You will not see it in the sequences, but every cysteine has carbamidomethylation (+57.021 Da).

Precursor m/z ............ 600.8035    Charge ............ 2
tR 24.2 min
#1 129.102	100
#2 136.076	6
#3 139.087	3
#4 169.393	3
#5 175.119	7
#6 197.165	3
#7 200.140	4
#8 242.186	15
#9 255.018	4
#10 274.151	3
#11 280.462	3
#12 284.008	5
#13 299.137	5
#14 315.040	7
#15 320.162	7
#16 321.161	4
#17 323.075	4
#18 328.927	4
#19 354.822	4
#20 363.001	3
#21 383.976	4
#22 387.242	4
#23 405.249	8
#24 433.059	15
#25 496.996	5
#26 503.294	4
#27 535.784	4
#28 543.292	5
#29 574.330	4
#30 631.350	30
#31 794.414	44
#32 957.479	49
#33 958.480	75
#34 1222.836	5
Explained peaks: 175.119 (y(1) +R); 503.294 (y(4) +QTV); 574.330 (y(5) +A); 631.350 (y(6) +G); 794.414 (y(7) +Y); 957.479 (y(8) +Y); 543.292 (y(9)++ +K); 136.076 (immonium Y)
Assignment: DKYYGAQTVR, 99%
Modified residues: none | Elemental formula: C53H81N15O17 | Precursor error: -0.9 ppm | Protein match: Fumarate hydratase, mitochondrial (FH, P07954) | Taxon: Homo sapiens | Measured neutral mass: 1199.592 Da

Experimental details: The sample is from Homo sapiens. The data were collected using HCD fragmentation.